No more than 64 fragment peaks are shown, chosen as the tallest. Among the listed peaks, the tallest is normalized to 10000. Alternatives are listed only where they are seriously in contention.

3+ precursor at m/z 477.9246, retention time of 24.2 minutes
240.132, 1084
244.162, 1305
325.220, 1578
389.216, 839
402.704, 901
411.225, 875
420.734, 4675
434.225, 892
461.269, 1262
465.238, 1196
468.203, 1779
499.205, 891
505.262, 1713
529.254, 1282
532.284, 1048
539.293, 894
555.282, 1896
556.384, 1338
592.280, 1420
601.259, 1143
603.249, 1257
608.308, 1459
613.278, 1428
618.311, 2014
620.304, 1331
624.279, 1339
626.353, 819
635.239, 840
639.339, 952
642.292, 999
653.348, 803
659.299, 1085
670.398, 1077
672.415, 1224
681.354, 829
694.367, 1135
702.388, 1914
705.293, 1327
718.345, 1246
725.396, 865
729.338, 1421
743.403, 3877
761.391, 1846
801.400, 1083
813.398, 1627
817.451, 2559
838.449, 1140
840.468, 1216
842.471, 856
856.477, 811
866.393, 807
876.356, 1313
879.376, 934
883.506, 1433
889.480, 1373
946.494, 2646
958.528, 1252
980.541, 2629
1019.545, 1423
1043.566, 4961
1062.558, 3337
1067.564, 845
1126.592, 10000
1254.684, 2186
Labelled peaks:
| m/z | ion |
|---|---|
| 244.162 | y2 |
| 556.384 | y5 |
| 817.451 | y7 |
| 946.494 | y8 |
| 1043.566 | y9 |
| 389.216 | b3 |
| 465.238 | y8-NH3++ |
| 325.220 | b3-CH4SO |
Peptide call: LKM[+15.9949]PEM[+15.9949]NIKAPK (0.90)
Mass error: -7.4 ppm
Share of listed intensity explained: 16%
Bonds covered: 5 of 11
Protein's organism: Homo sapiens

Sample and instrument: Organism(s): Homo sapiens. Sample conditions: material: esophageal biopsy. Proteins were digested with trypsin. The instrument was timsTOF Pro 2.